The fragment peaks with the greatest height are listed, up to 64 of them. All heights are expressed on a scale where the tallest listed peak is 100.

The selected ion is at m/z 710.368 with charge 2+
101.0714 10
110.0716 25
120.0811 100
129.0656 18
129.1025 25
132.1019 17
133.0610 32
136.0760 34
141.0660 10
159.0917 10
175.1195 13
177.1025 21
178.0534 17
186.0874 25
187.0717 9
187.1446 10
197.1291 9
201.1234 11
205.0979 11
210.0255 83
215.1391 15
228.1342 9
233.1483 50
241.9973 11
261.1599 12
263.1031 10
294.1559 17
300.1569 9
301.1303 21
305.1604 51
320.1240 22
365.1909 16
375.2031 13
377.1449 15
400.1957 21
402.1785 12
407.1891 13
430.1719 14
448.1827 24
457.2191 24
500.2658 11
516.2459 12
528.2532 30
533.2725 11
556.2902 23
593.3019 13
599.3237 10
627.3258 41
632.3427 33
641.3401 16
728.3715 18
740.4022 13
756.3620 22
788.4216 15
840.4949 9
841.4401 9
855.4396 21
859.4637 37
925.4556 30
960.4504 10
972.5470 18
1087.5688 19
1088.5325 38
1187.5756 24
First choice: AGGFDLAGVHYVTL (prob. 99%)
PTMs: none
Calculated mass: 1418.7194 Da
Matched intensity: 56%
Backbone bonds with an ion: 11 of 13
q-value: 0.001
From protein: Profilin (ACA1_036400, L8HBM2)
Organism: Acanthamoeba castellanii
Specificity: one end was not made by the enzyme
Residues whose order the peaks leave open: A1-G2, G8-V9
Peaks accounted for: 101.0714 -> a2; 110.0716 -> imm. H; 120.0811 -> imm. F; 129.0656 -> b2; 132.1019 -> y1; 136.0760 -> imm. Y; 177.1025 -> int. GF-CO; 186.0874 -> b3; 201.1234 -> int. VT; 205.0979 -> int. GF; 215.1391 -> y2-H2O; 228.1342 -> int. AGV; 233.1483 -> y2; 263.1031 -> int. FD; 294.1559 -> int. GVH; 300.1569 -> int. DLA; 301.1303 -> int. HY; 320.1240 -> int. GFD; 365.1909 -> int. AGVH; 377.1449 -> int. GGFD; 400.1957 -> int. VHY; 430.1719 -> b5-H2O; 448.1827 -> b5; 457.2191 -> int. GVHY; 632.3427 -> y5; 788.4216 -> y7; 841.4401 -> y8-H2O; 859.4637 -> y8; 925.4556 -> b10; 972.5470 -> y9; 1087.5688 -> y10; 1088.5325 -> b11; 1187.5756 -> b12

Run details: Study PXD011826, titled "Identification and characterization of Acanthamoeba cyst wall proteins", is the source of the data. In terms of species, the sample is from Acanthamoeba castellanii str. Neff. The peptides result from digestion with trypsin.